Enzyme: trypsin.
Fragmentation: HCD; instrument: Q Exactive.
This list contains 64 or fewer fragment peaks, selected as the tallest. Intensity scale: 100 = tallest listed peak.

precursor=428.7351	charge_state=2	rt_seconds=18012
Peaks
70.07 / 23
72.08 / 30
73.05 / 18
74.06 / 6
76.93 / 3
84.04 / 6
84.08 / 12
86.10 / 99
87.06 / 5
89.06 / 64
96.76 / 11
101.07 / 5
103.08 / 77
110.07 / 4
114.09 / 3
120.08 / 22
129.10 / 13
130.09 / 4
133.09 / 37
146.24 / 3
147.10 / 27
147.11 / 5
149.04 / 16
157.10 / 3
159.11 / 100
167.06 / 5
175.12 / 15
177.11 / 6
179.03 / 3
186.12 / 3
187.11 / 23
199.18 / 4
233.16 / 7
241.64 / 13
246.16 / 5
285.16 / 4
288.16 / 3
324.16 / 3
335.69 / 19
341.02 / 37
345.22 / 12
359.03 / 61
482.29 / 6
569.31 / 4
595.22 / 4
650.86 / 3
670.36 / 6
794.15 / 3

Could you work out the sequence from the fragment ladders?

The precursor's neutral mass is 855.456 Da, given m/z 428.7351 and charge 2+.

The y-ion series, read from the C-terminus, with a start of 19.018 (water plus a proton):
y1 175.12: +156.10 = R
y2 246.16: +71.04 = A
y3 345.22: +99.06 = V
y4 482.29: +137.07 = H
y5 569.31: +87.02 = S
y6 670.36: +101.05 = T
From the final y ion to the full peptide (MH+): 186.10 = maybe S + V; order not shown

Reading the b ions from the N-terminus, with a proton (1.007) as the start:
b2 187.11: +186.10 = maybe S + V; order not shown
b3 288.16: +101.05 = T

Result: <gap 186.10>TSHVAR, incomplete where a mass is shown.

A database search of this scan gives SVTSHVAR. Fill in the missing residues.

186.10: SV, 186.100 by calculation
Calculated mass 855.456 Da; observed 855.456 Da.

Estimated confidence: 0.99
Ion assignments:
ion	m/z
y1	175.12
y2	246.16
y3	345.22
y4	482.29
y4^2+	241.64
y5	569.31
y5^2+	285.16
y6	670.36
y6^2+	335.69
b2	187.11
b3	288.16
a2	159.11
immonium V	72.08
immonium T	74.06
immonium H	110.07